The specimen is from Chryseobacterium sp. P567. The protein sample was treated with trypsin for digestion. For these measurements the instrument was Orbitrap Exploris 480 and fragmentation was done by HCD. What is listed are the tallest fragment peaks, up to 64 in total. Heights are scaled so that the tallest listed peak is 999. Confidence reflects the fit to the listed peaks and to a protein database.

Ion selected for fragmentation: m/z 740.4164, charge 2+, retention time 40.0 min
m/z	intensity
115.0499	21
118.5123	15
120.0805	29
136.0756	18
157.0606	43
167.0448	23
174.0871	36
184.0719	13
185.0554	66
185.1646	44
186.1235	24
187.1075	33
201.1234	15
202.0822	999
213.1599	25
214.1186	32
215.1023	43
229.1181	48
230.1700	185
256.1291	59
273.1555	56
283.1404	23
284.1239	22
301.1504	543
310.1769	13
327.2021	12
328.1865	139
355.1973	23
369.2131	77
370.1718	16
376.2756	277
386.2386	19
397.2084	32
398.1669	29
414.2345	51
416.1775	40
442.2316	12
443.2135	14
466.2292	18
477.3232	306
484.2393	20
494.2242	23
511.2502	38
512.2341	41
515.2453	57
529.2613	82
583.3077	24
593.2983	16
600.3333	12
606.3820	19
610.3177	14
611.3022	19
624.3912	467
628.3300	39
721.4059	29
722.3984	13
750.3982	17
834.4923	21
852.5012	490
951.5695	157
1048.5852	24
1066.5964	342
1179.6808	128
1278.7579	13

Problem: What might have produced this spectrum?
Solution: SNVIDVLDFTK(tmt) 99%

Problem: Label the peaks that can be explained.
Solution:
- 202.0822: b2
- 301.1504: b3
- 852.5012: y5
- 624.3912: y3
- 1066.5964: y7
- 477.3232: y2
- 376.2756: y1
- 230.1700: intact tag
- 951.5695: y6
- 328.1865: int(VID)
- 1179.6808: y8
- 529.2613: b5
- 185.0554: b2-NH3
- 273.1555: a3
- 414.2345: b4
- 229.1181: int(ID)
- 185.1646: int(VI-CO)
- 215.1023: int(DV)
- 512.2341: b5-NH3
- 628.3300: b6
- 511.2502: b5-H2O
- 174.0871: a2
- 187.1075: int(DV-CO)
- 214.1186: int(NV)
- 397.2084: b4-NH3
- 120.0805: immonium F
- 721.4059: y4-H2O
- 213.1599: int(VI)
- 186.1235: int(NV-CO)
- 1048.5852: y7-H2O
- 283.1404: b3-H2O
- 284.1239: b3-NH3
- 834.4923: y5-H2O
- 386.2386: a4
- 611.3022: b6-NH3
- 606.3820: y3-H2O
- 201.1234: int(ID-CO)
- 610.3177: b6-H2O
- 443.2135: int(DVLD)
- 722.3984: y4-NH3
- 184.0719: b2-H2O
- 1278.7579: y9
- 600.3333: a6
- 327.2021: int(NVI)
- 442.2316: int(NVID)

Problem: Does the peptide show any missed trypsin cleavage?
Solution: Missed cleavages: none.

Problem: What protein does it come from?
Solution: Amino acid ABC transporter substrate-binding protein (AOB46_14735, A0A0N1KS45, Chryseobacterium indologenes), residues 391 to 401 (other genes whose proteins hold it: 2).

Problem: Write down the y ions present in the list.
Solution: y1, y2, y3, y5, y6, y7, y8 and y9.

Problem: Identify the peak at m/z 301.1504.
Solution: At m/z 301.1504: b3, corresponding to the first 3 residues (SNV), charge 1+.